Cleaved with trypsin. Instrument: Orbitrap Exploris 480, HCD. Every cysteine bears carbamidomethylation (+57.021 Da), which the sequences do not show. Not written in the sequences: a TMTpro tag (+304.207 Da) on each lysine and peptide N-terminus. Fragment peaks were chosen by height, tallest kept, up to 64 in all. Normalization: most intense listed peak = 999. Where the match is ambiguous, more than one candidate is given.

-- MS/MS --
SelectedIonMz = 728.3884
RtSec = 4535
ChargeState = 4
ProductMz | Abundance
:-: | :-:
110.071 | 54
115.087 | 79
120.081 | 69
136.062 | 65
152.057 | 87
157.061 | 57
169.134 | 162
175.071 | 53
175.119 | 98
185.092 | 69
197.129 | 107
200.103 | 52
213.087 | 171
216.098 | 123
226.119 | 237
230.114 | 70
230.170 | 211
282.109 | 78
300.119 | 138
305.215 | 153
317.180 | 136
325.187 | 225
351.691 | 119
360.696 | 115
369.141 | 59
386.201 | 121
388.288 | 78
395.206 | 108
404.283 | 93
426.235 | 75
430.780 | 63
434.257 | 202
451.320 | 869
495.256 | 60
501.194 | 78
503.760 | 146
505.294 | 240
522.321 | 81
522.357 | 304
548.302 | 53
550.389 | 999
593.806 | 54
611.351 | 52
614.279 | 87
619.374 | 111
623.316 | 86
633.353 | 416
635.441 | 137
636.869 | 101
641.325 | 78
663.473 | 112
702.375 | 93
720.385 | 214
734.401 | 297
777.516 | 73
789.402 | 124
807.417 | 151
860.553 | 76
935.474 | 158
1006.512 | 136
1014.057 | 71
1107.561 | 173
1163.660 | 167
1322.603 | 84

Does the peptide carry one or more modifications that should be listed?
No reportable modification.

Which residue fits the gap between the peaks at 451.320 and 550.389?
gap=99.069; residue=valine (V); residue mass=99.068

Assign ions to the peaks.
451.320: y1 +K
550.389: y2 +V
663.473: y3 +I
777.516: y4 +N
1163.660: y8
434.257: b1 +E
505.294: b2 +A
633.353: b3 +Q
720.385: b4 +S
807.417: b5 +S
935.474: b6 +Q
1006.512: b7 +A
1107.561: b8 +T
702.375: b4-H2O
789.402: b5-H2O
157.061: internal SS-H2O
169.134: internal PV-CO
175.071: internal SS
185.092: internal PD-CO
197.129: internal PV
200.103: internal AQ
213.087: internal PD
216.098: internal QS
226.119: internal QP
230.114: internal QT
282.109: internal PDS-H2O
300.119: internal PDS
325.187: internal PVQ
426.235: internal TPVQ
501.194: internal PDSSN
614.279: internal PDSSNI
641.325: internal PVQTSQ
305.215: tag ion

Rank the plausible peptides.
EAQSSQATPVQTSQPDSSNIVK
How sure: firm, 99%
Probably mixed in: VGASDPSDSSDPQIAK (3+, m/z 728.05): y2 522.357, b4 619.374, y3 635.441, b5 734.401, y5 860.553, b11 1322.603